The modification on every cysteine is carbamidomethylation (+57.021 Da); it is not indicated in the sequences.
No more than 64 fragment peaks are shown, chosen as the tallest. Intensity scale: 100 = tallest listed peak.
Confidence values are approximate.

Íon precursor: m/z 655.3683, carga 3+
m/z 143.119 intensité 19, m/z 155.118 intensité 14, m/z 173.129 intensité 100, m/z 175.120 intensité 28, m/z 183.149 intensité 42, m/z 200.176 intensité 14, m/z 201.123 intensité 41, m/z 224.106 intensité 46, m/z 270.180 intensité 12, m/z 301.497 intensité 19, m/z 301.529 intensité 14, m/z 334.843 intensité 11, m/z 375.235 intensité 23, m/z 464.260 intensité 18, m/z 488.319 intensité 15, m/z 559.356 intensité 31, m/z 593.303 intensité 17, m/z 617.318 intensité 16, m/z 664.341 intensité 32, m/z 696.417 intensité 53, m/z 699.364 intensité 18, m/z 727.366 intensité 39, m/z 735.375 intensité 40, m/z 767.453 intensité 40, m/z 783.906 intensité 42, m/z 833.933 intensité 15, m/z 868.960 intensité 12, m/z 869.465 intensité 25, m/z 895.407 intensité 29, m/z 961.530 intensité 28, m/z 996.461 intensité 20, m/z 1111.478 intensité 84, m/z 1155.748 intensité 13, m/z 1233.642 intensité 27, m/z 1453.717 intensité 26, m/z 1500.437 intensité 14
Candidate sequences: {"KVAVIGYGSQGHAHALSLR": "99%"}
Chemical formula: C87H142N28O24 | Calculated mass: 1963.0752 Da | Bonds covered: 11 of 18 | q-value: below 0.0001 | Species: Streptomyces peucetius | Order taken from the database: K1-V2, A3-V4, G6-Y7, G8-Q10, G11-H12, S17-L18
Peak assignments:
175.12: y1
200.18: a2
270.18: int. VAV
375.24: y3
488.32: y4
559.36: y5
617.32: y12 2+
696.42: y6
727.37: y14 2+
767.45: y7
783.91: y15 2+
868.96: y17 2+
869.47: y17 2+ 13C
961.53: y9
1233.64: y12
1453.72: y14

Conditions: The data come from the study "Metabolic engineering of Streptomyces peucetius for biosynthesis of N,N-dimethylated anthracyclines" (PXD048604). Sample species: Streptomyces peucetius subsp. caesius. Peptides were generated by digestion with trypsin. Recorded with HCD fragmentation (instrument: Q Exactive HF).